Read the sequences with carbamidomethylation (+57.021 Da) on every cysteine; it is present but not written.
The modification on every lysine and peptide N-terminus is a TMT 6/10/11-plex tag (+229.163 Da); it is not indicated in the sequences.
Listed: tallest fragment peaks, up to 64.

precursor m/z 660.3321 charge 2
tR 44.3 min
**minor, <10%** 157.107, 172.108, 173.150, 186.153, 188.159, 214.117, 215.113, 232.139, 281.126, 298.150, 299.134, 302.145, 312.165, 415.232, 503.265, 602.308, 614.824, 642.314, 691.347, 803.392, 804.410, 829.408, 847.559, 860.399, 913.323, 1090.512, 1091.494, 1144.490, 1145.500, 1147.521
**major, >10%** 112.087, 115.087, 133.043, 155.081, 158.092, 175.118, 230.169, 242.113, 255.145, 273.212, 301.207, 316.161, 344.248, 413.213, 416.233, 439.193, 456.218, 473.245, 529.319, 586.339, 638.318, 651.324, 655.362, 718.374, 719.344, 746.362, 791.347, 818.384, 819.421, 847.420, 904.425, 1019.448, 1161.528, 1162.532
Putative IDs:
1. ADIGCTPGSGR (99%)
PTMs: only the fixed ones
Formula: C50[13C]4H91N16[15N]O19S
Calculated monoisotopic mass: 1318.6502 Da
Mass error: -0.4 ppm
Bond coverage: 8 of 10
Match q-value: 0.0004
From protein: Complement C3 (C3, Q2UVX4)
Location: 621-631
Protein's organism: Bos taurus
Measured neutral mass: 1318.650 Da
Explained peaks: 416.233: b2+; 230.169: whole tag; 904.425: y9+; 456.218: y5-NH3+; 473.245: y5+; 175.118: y1+; 586.339: b4+; 746.362: b5+; 791.347: y8+; 847.420: b6+; 158.092: y1-NH3+; 301.207: b1+; 273.212: a1+; 1019.448: y10+; 529.319: b3+; 718.374: a5+; 819.421: a6+; 112.087: imm(R-NH3); 155.081: internal-PG; 133.043: imm(C(cam)); 651.324: p-H2O++; 242.113: internal-PGS; 299.134: internal-PGSG; 302.145: y3-NH3+; 215.113: y2-NH3+; 157.107: y1-H2O+; 232.139: y2+; 829.408: b6-H2O+

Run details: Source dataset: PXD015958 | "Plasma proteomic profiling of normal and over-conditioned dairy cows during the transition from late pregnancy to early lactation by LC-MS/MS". The sample is from Bos taurus. Sample conditions: strain: Holstein; material: blood plasma. Proteins were cut into peptides with trypsin. These spectra were measured on Q Exactive Plus.